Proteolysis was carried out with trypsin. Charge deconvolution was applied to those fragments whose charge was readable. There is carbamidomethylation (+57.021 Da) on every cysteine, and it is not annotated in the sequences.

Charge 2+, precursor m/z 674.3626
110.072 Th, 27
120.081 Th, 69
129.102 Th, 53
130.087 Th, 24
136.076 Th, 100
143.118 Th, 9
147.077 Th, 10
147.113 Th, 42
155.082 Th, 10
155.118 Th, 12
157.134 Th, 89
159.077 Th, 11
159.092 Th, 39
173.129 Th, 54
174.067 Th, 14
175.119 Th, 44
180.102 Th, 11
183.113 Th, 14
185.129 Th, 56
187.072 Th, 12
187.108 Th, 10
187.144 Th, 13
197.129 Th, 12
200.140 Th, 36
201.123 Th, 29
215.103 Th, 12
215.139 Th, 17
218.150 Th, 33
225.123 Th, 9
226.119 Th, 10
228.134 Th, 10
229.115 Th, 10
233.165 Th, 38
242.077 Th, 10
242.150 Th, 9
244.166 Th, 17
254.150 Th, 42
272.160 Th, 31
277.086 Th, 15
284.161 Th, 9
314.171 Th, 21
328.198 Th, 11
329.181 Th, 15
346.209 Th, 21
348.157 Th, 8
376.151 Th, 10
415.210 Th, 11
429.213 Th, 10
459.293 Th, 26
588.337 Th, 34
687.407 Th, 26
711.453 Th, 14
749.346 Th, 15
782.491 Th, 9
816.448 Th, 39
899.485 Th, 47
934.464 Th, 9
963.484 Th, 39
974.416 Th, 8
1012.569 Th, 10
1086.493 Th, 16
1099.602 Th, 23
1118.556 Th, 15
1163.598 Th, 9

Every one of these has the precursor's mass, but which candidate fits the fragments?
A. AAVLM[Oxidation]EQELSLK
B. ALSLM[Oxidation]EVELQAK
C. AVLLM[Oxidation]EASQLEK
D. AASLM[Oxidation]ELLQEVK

B (ALSLM[Oxidation]EVELQAK). In terms of matched b and y ions, the counts are 2 for A, 11 for B, 1 for C and 1 for D.

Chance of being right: 99%
Peak assignments: y1-H2O = 129.102; y1-NH3 = 130.087; y1 = 147.113; a2 = 157.134; b2 = 185.129; y2-H2O = 200.140; y2-NH3 = 201.123; y2 = 218.150; a3 = 244.166; b3-H2O = 254.150; b3 = 272.160; y3-H2O = 328.198; y3-NH3 = 329.181; y3 = 346.209; SLM[Oxidation] internal = 348.157; M[Oxidation]EV internal = 376.151; y4 = 459.293; y5 = 588.337; y6 = 687.407; y7 = 816.448; y8-CH4SO = 899.485; y8 = 963.484; y9-CH4SO = 1012.569; y10-CH4SO = 1099.602; y10 = 1163.598